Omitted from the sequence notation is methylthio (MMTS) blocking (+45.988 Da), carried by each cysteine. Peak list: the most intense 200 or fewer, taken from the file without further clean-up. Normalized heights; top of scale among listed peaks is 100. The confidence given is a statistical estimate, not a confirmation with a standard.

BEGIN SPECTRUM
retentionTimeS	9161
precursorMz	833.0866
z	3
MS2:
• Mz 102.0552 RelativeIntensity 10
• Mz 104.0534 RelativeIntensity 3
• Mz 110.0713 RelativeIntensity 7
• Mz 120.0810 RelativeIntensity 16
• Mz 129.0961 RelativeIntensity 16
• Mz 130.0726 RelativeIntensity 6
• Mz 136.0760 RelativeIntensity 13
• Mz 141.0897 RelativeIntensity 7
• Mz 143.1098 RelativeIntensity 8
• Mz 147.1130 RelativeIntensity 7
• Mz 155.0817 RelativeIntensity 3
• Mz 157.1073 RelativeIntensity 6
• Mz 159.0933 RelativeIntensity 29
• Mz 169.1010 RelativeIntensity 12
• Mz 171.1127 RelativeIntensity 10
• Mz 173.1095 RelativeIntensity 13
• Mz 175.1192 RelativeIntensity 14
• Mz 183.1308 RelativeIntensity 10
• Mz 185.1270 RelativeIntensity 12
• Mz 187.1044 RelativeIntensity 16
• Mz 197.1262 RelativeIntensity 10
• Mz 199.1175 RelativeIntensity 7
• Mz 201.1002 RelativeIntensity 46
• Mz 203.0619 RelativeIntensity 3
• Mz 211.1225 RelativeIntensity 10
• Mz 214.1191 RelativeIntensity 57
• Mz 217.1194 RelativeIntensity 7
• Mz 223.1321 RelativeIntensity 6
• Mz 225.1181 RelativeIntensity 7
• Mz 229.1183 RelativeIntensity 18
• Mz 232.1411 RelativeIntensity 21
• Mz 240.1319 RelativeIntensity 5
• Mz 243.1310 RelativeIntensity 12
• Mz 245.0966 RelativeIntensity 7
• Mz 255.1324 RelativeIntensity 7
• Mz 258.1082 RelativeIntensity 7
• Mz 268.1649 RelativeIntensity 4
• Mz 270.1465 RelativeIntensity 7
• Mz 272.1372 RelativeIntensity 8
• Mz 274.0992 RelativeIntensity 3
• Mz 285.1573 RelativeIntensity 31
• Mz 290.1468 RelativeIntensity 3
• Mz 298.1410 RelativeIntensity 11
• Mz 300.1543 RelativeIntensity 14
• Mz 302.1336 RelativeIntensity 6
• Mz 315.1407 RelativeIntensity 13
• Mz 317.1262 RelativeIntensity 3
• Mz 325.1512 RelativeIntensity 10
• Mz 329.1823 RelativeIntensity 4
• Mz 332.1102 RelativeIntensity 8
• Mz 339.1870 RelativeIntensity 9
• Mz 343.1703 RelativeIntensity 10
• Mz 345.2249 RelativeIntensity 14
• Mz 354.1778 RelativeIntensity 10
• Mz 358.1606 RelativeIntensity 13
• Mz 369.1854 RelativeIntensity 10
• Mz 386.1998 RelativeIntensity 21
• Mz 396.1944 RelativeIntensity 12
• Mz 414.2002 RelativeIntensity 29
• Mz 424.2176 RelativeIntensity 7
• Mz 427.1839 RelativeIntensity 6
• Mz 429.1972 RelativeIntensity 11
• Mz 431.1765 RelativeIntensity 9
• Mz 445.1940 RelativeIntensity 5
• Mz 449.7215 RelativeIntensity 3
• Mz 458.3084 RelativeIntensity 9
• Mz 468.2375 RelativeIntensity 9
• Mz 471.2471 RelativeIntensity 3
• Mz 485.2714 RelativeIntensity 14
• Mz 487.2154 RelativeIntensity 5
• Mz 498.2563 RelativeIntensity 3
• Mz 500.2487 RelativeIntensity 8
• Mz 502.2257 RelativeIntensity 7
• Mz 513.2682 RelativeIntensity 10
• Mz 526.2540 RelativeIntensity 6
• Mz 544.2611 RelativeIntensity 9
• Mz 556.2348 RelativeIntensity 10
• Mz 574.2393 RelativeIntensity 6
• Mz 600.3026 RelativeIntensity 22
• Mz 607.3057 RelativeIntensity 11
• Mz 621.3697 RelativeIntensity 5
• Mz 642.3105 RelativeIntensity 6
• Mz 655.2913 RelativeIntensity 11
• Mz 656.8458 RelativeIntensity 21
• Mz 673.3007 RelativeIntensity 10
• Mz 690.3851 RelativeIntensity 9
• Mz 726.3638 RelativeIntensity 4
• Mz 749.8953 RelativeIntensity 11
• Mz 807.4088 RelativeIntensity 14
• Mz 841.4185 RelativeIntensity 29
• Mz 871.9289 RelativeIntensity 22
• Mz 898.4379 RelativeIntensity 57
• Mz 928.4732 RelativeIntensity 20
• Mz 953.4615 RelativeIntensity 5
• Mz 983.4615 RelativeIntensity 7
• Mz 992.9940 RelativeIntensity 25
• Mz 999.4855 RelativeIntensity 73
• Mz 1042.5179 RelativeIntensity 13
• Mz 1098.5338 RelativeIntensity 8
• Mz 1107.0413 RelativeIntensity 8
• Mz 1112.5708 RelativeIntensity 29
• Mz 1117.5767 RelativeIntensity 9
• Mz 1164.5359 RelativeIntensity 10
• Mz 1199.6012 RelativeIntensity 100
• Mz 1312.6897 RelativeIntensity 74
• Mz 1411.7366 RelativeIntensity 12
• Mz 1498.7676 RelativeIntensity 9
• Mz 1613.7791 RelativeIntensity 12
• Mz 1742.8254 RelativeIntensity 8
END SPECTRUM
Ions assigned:
175.1192 y1
232.1411 y2
345.2249 y3
458.3084 y4
607.3057 y5
841.4185 y7
898.4379 y8
449.7215 y8^2
999.4855 y9
500.2487 y9^2
1112.5708 y10
1199.6012 y11
600.3026 y11^2
1312.6897 y12
656.8458 y12^2
1411.7366 y13
749.8953 y14^2
807.4088 y15^2
871.9289 y16^2
928.4732 y17^2
992.9940 y18^2
1042.5179 y19^2
1107.0413 y20^2
214.1191 b3
285.1573 b4
414.2002 b5
513.2682 b6
642.3105 b7
1498.7676 b15
157.1073 y1-H2O
1098.5338 y20-NH3^2
485.2714 a6
155.0817 internal-GP
171.1127 internal-VA
229.1183 internal-EV
300.1543 internal-VAE
302.1336 internal-DSV
332.1102 internal-EDS
358.1606 internal-EVE
429.1972 internal-AEVE
431.1765 internal-EDSV
445.1940 internal-IEDS
471.2471 internal-EVEI
102.0552 Imm-E
110.0713 Imm-H
Proposed sequence: GGVAEVEIEDSVISLTGPHCIIGR (very high, 99%)
Mods: only the fixed ones; Precursor error: +1.1 ppm; From protein: Superoxide dismutase [Cu-Zn] (SOD1, P80566); Taxon: Gallus gallus; Residues whose order the peaks leave open: G1-V3, P18-H19

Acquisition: The material is from Gallus gallus. Sample details: strain: specific-pathogen-free White Leghorn; material: spleen; time: 4 days post-infection. Digestion: trypsin. Acquisition was done on Q Exactive.